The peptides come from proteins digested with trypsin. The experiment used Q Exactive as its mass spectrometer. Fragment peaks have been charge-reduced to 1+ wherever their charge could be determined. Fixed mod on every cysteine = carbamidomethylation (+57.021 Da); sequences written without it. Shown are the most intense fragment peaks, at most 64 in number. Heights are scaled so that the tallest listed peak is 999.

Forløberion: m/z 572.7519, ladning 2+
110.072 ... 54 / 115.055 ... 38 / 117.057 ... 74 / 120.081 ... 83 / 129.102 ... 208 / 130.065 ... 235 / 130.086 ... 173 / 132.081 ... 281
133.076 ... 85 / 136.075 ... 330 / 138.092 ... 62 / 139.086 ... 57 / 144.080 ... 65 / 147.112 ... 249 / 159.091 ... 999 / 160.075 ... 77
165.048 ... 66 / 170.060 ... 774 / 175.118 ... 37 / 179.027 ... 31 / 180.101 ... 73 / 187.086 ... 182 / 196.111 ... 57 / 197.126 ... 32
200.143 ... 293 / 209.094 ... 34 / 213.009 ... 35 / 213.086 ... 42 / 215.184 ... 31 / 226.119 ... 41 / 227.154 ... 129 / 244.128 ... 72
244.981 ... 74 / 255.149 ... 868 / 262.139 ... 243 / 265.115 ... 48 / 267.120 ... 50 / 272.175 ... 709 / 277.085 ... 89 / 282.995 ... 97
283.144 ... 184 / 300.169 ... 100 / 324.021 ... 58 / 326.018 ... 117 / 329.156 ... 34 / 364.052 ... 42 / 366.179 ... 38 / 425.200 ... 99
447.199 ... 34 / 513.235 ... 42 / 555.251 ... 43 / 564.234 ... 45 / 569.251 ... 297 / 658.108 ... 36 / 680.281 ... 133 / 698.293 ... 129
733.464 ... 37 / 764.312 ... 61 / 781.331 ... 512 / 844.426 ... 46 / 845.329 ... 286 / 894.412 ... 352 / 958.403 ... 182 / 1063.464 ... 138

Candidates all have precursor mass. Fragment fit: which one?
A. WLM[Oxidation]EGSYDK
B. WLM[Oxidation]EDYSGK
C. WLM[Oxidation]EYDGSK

A = WLM[Oxidation]EGSYDK.

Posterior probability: 0.99
Explained peaks:
147.11  y1
262.14  y2
425.20  y3
569.25  y5
698.29  y6
845.33  y7
958.40  y8
300.17  b2
447.20  b3
129.10  y1-H2O
130.09  y1-NH3
244.13  y2-H2O
680.28  y6-H2O
781.33  y7-CH4SO
894.41  y8-CH4SO
272.18  a2
564.23  p-NH3^2+
136.08  imm(Y)
159.09  imm(W)